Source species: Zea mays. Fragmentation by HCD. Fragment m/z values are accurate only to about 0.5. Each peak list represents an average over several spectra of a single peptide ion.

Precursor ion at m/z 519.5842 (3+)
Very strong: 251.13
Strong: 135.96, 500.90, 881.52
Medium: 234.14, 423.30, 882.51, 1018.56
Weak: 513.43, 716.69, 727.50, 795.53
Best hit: DYFLHSLEETFR
Conf.: 90%
Could also be: none in contention
Theoretical neutral mass: 1555.7307 Da
Intensity explained: 94%
Bond coverage: 3 of 11
Fragment annotation: immonium Y = 135.96, a2 = 251.13, y3 = 423.30, y8-H2O 2+ = 500.90, y7 = 881.52, y7 isotope = 882.51, y8 = 1018.56